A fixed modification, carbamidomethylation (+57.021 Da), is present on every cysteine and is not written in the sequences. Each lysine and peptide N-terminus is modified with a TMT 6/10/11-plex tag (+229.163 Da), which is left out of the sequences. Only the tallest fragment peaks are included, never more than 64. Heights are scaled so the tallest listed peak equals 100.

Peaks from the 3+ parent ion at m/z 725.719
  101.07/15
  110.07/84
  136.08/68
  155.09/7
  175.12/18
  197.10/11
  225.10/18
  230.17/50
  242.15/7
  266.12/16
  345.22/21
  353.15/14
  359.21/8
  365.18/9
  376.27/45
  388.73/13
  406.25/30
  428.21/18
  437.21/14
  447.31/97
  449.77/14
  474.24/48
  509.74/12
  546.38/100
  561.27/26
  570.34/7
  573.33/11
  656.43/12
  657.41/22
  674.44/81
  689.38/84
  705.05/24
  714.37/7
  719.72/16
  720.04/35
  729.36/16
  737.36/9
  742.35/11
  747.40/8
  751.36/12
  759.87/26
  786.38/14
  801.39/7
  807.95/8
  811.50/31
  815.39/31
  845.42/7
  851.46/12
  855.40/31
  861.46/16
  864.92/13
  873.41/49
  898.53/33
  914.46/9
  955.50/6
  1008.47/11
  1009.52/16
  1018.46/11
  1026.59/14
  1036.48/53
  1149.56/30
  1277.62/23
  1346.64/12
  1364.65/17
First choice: EDSPAGSYLQSHQVAK
Reliability: 99%
Modified residues: only the fixed ones | Calculated monoisotopic mass: 2174.1373 Da | Intensity explained: 78% | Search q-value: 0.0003 | Stretches of unproven order: P4-A5
Peak labels: 376.27: y1+ +K; 447.31: y2+ +A; 546.38: y3+ +V; 674.44: y4+ +Q; 811.50: y5+ +H; 406.25: y5++; 898.53: y6+ +S; 449.77: y6++; 1026.59: y7+ +Q; 570.34: y8++ +L; 807.95: y13++; 851.46: y14++ +S; 359.21: b1+ +E; 474.24: b2+ +D; 561.27: b3+ +S; 729.36: b5+ +PA; 786.38: b6+ +G; 873.41: b7+ +S; 1036.48: b8+ +Y; 1149.56: b9+ +L; 1277.62: b10+ +Q; 1364.65: b11+ +S; 751.36: b12++ +H; 815.39: b13++ +Q; 864.92: b14++ +V; 657.41: y4-NH3+; 855.40: b7-H2O+; 1018.46: b8-H2O+; 1346.64: b11-H2O+; 742.35: b12-H2O++; 845.42: a7+; 719.72: parent-H2O+++; 720.04: parent-NH3+++; 197.10: SH-CO internal; 225.10: SH internal; 242.15: LQ internal; 266.12: HQ internal; 353.15: QSH internal; 101.07: imm(Q); 110.07: imm(H); 136.08: imm(Y); 230.17: intact tag

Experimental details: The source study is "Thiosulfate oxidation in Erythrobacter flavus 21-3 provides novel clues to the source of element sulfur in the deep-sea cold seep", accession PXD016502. Material from Qipengyuania flava was analysed. Experimental condition: strain: 21-3; genome: CP032228; material: cells; genotype: wild type; medium: 2216E marine broth in artificial seawater. Cleavage enzyme: trypsin. Instrument: Q Exactive Plus; fragmentation: HCD.